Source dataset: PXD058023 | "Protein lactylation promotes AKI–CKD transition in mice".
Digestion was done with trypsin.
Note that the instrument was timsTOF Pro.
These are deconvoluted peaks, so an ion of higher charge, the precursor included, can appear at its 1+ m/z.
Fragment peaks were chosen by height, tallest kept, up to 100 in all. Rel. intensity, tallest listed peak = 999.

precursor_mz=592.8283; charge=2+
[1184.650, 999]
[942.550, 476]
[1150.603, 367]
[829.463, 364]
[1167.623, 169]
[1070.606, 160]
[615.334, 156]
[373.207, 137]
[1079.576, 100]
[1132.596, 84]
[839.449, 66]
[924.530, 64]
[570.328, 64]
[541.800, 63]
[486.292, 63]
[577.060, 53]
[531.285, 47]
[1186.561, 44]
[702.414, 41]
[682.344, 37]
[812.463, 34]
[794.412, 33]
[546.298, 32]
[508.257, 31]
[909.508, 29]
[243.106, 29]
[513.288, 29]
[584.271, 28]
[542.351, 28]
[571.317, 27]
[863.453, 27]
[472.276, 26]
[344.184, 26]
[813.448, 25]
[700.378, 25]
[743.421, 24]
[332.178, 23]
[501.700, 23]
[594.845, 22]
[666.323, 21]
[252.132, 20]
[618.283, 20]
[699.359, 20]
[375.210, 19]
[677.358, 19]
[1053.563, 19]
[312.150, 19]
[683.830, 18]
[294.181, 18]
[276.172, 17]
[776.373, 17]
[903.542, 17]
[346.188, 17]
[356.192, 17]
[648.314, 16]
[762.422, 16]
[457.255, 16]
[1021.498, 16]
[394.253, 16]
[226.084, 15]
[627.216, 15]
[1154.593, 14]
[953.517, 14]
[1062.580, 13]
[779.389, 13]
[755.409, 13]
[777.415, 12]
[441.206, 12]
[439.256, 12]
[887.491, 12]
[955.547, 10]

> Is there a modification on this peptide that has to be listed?
Yes, the following: hydroxyisobutyrylation on K4.

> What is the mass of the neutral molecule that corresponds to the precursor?
It is 1183.642 Da, since (m/z − 1.00728) × 2 gives that value.

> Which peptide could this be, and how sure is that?
NQLK[hydroxyisobutyryl]ELPEK
Certainty: high, 90%

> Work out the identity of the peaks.
373.207: y3 +PEK
486.292: y4 +L
615.334: y5 +E
829.463: y6 +K[hydroxyisobutyryl]
942.550: y7 +L
1070.606: y8 +Q
243.106: b2 +NQ
356.192: b3 +L
570.328: b4 +K[hydroxyisobutyryl]
699.359: b5 +E
909.508: b7 +LP
924.530: y7-H2O
226.084: b2-NH3
682.344: b5-NH3
1184.650: parent

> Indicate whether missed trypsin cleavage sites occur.
No missed sites.

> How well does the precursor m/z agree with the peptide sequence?
Theoretical m/z 592.8297; mass error -2.4 ppm.